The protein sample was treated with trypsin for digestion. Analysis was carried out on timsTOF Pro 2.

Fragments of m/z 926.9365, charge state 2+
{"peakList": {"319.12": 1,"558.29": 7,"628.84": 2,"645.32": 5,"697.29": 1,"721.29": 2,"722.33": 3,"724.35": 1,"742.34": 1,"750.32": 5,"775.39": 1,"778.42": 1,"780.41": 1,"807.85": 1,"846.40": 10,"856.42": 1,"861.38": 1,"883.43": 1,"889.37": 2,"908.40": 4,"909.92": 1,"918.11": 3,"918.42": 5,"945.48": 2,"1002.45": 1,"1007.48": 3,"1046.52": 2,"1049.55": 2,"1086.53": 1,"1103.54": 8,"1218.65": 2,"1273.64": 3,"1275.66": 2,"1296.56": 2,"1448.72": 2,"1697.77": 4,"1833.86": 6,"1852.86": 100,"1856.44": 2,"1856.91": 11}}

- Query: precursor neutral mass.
  1851.858 Da, found by subtracting 1.00728 from the m/z and multiplying the difference by 2.

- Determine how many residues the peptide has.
  Length: 20 residues.

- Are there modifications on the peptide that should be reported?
  No reportable modification.

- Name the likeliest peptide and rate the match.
  SSGSSSSGLGTVSNSPASQR
P(correct): 0.99

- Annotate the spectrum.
    319.12 b4
  558.29 y5
  645.32 y6
  724.35 y15++
  742.34 y7-NH3
  750.32 b9
  846.40 y8
  883.43 y19++
  908.40 b11
  918.42 parent-NH3++
  945.48 y9
  1007.48 b12
  1046.52 y10
  1086.53 y11-NH3
  1103.54 y11
  1273.64 y13
  1852.86 parent

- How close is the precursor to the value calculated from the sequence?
  Calculated m/z: 926.9352; error: +1.4 ppm.

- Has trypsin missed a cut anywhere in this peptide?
  Zero missed sites.

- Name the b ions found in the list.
  b4, b9, b11 and b12.